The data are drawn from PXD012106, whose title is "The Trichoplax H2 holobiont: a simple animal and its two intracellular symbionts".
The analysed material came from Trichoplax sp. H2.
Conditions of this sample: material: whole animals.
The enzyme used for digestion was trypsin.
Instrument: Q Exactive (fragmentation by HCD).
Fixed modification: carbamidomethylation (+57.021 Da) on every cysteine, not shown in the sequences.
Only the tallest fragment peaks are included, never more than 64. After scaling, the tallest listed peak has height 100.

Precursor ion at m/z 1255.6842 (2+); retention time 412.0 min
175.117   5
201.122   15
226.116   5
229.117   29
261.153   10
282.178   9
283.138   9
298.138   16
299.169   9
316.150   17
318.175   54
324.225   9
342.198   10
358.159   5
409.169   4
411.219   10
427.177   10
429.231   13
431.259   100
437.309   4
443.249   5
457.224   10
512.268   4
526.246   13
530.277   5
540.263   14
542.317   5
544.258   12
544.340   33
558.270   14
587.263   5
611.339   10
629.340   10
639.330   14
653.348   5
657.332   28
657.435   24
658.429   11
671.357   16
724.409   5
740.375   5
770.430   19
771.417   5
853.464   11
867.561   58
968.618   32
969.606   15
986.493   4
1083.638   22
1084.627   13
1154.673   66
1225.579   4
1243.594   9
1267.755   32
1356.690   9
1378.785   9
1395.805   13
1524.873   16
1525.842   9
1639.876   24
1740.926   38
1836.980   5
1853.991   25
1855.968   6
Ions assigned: 261.153: y_2 +NK; 318.175: y_3 +G; 431.259: y_4 +L; 544.340: y_5 +I; 657.435: y_6 +L; 867.561: y_8 +PI; 968.618: y_9 +T; 1083.638: y_10 +D; 1154.673: y_11 +A; 1267.755: y_12 +I; 1395.805: y_13 +Q; 1524.873: y_14 +E; 1639.876: y_15 +D; 1740.926: y_16 +T; 1853.991: y_17 +L; 229.117: b_2 +VE; 342.198: b_3 +L; 457.224: b_4 +D; 544.258: b_5 +S; 657.332: b_6 +L; 770.430: b_7 +L; 986.493: b_9 +TD; 1243.594: b_11 +EQ; 1356.690: b_12 +I; 1378.785: y_13-NH3; 1836.980: y_17-NH3; 526.246: b_5-H2O; 639.330: b_6-H2O; 853.464: b_8-H2O; 1225.579: b_11-H2O; 201.122: a_2; 429.231: a_4; 298.138: int LDS-H2O; 316.150: int LDS; 324.225: int PIL; 358.159: int ELD; 437.309: int PILI; 443.249: int LLTD
Proposed sequence: VELDSLLTDEQIADTPILILGNK - 0.99
Chemical formula: C111H188N26O39; Calculated mass: 2509.3527 Da; Matched intensity: 79%; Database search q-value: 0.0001; Source protein: small monomeric GTPase (TRIADDRAFT_63191, B3RI97)